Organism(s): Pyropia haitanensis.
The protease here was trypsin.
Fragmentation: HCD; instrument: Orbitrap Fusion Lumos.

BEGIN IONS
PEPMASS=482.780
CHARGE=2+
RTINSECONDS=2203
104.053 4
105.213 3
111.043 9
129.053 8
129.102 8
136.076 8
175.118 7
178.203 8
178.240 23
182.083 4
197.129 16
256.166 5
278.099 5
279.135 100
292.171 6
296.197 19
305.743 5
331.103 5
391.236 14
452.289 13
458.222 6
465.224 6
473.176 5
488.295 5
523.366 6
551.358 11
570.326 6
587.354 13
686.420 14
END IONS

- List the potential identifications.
  YKVPVVPY
Est. probability: 99%
Other contenders: nothing close

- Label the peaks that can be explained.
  {"imm. Y": 136.076, "y1": 182.083, "internal VP": 197.129, "y2": 279.135, "b2": 292.171, "internal VPV": 296.197, "b3": 391.236, "b4": 488.295, "b5-NH3": 570.326, "b5": 587.354, "b6": 686.420}

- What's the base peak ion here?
  What appears at m/z 279.135 is y2, namely the last 2 residues (PY), charge 1+.

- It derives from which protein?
  Uncharacterized protein (I4F81_003334, A0ACC3BRW8, Pyropia yezoensis), residues 679 to 686.